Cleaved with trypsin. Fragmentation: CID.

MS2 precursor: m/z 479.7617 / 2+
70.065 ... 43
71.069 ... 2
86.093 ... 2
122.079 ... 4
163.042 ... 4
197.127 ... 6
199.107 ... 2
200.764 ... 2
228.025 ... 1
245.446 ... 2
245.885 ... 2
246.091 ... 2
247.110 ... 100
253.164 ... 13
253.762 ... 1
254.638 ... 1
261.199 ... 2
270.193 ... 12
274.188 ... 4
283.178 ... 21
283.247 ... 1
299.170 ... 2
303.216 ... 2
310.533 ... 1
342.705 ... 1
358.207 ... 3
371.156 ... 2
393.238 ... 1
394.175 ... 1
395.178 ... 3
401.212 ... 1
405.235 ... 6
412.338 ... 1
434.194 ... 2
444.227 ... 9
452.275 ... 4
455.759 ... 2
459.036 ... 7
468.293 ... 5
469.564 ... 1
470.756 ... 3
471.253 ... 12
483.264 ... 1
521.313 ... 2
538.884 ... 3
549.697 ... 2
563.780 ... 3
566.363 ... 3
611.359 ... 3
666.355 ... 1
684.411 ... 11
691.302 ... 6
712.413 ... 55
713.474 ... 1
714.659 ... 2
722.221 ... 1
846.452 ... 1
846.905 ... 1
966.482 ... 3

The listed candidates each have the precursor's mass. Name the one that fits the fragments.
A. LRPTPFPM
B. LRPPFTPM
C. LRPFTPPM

It is A, LRPTPFPM. For the b and y ions, the match counts are 7 for A, 5 for B and 4 for C.

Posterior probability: 95%
Fragment ions: 247.110 [y2], 712.413 [b6], 70.065 [immonium P], 283.178 [b5²⁺], 253.164 [b2-NH3], 270.193 [b2], 471.253 [prec-NH3²⁺], 405.235 [b7²⁺], 468.293 [b4], 470.756 [prec-H2O²⁺], 199.107 [int PT], 71.069 [immonium P+i], 394.175 [y3]